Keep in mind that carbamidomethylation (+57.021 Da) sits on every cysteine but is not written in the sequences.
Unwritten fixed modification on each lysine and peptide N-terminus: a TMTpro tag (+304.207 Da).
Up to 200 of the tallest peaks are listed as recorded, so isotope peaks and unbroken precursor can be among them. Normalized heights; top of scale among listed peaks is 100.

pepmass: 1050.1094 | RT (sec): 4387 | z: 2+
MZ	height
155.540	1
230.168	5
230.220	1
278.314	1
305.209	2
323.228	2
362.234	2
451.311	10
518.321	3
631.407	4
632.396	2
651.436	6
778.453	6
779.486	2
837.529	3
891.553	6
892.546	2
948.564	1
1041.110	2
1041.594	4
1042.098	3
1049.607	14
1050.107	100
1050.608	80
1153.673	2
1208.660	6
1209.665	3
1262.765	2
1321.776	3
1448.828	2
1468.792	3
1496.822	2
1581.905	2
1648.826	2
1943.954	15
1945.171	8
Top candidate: GGVLFIGANESVSLK
Confidence: confident
Chemical formula: C83[13C]14H161N19[15N]4O27; Monoisotopic mass: 2098.2283 Da; Error: -11.5 ppm; Intensity explained: 19%; Bonds covered: 8 of 14; Measured neutral mass: 2098.204 Da
Peak identities: 451.311 (y1 +K), 651.436 (y3 +SL), 837.529 (y5 +SV), 1208.660 (y9), 1321.776 (y10 +I), 1581.905 (y12 +LF), 362.234 (b1 +G), 518.321 (b3 +GV), 631.407 (b4 +L), 891.553 (b6 +FI), 948.564 (y6-H2O), 1041.110 (parent-H2O++), 1041.594 (parent-NH3++), 1042.098 (parent-NH3++ isotope), 1209.665 (y9 isotope)

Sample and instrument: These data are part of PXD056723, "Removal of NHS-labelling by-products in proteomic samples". Species listed for the study: Homo sapiens and Bos taurus. Sample conditions: strain: Expi293; material: cell line tryptic peptides; treatment: Tris quench. Peptides were produced with trypsin as the protease. Spectra from Orbitrap Ascend, fragmentation method HCD.